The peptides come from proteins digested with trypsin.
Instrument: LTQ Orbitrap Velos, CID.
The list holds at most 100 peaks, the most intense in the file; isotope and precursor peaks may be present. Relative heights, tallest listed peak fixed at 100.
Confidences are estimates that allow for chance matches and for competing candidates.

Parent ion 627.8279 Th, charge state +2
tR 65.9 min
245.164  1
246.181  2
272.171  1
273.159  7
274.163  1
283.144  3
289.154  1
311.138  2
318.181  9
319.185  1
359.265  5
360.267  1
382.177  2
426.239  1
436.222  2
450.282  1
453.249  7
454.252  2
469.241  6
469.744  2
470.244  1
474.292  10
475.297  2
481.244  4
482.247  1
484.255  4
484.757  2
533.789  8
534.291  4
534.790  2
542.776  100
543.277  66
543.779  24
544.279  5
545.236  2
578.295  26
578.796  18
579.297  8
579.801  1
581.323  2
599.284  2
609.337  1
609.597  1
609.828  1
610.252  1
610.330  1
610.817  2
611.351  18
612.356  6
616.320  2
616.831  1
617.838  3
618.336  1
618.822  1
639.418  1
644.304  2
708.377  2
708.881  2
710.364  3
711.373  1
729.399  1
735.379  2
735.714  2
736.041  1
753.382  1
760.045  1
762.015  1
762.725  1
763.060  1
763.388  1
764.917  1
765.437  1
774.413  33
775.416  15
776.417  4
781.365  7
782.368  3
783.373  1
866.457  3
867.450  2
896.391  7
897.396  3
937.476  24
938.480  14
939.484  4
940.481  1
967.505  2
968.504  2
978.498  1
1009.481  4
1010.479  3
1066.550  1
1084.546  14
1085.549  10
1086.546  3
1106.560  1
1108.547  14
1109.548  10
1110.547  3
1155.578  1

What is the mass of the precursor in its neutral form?
The m/z less the proton mass (1.00728), all multiplied by 2, is 1253.641 Da.

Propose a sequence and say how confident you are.
VAFYYHDLVK
Estimated probability: 99%

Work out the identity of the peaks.
246.181 y2, 359.265 y3, 474.292 y4, 611.351 y5, 774.413 y6, 937.476 y7, 469.241 y7^2, 1084.546 y8, 542.776 y8^2, 1155.578 y9, 578.295 y9^2, 318.181 b3, 481.244 b4, 644.304 b5, 781.365 b6, 896.391 b7, 1009.481 b8, 1108.547 b9, 382.177 b6-H2O^2, 453.249 a4, 618.822 p-H2O^2, 283.144 int. FY-CO, 311.138 int. FY, 545.236 int. AFYY, 319.185 b3 13C, 360.267 y3 13C, 454.252 a4 13C, 469.744 y7^2 13C, 470.244 y7^2 13C2, 475.297 y4 13C, 482.247 b4 13C, 543.277 y8^2 13C, 543.779 y8^2 13C2, 544.279 y8^2 13C3, 578.796 y9^2 13C, 579.297 y9^2 13C2, 579.801 y9^2 13C3, 612.356 y5 13C, 775.416 y6 13C, 776.417 y6 13C2, 782.368 b6 13C, 783.373 b6 13C2, 897.396 b7 13C, 938.480 y7 13C, 939.484 y7 13C2, 940.481 y7 13C3, 1010.479 b8 13C, 1085.549 y8 13C, 1086.546 y8 13C2, 1109.548 b9 13C, 1110.547 b9 13C2

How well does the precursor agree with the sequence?
m/z (calc) = 627.8295; error = -2.6 ppm.

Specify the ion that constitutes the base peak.
m/z 542.776: y8^2, the last 8 residues (FYYHDLVK), charge 2+.